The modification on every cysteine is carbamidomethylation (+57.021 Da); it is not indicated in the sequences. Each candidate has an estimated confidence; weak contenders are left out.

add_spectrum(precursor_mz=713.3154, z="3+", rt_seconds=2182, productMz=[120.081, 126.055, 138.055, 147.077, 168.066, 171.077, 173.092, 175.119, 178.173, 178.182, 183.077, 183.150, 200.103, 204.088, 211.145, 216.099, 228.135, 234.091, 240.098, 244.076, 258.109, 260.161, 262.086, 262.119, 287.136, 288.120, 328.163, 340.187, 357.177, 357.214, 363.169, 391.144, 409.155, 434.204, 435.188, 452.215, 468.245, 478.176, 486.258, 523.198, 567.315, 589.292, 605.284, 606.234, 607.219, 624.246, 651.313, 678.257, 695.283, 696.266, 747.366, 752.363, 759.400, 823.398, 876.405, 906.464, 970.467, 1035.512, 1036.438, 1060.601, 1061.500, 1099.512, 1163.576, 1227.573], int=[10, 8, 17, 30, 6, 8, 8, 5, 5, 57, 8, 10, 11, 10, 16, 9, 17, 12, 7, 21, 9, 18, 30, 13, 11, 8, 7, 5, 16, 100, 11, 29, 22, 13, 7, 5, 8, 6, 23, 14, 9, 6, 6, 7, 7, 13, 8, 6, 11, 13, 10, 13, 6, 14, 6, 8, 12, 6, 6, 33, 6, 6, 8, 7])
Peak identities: 175.119 [y1] | 589.292 [y5] | 747.366 [y7] | 876.405 [y8] | 1036.438 [y9] | 262.086 [b2] | 244.076 [b2-H2O] | 234.091 [a2]
Likeliest peptide: TCQGAAVTGQQCEGTGEEVR, 0.90
Modifications: only the fixed ones | Formula: C82H136N28O35S2 | Theoretical neutral mass: 2136.9164 Da | Error: +3.7 ppm | Bond coverage: 6 of 19 | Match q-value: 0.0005 | Species: Mus musculus | Observed mass: 2136.924 Da | Stretches of unproven order: T1-C2, Q3-Q11, G14-T15, G16-V19
Likely also present: AQQEFATGVM[Oxidation]SNK [z=2] - 200.103 [b2] | 328.163 [b3] | 651.313 [y6] | 752.363 [y7] | 823.398 [y8] | 970.467 [y9] | 1099.512 [y10] | 1227.573 [y11]

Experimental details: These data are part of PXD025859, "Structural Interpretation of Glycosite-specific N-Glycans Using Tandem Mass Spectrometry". Conditions of this sample: organism: Mus musculus; material: brain; treatment: fucosidase. Digestion: trypsin. Acquisition: HCD on Orbitrap Fusion Lumos.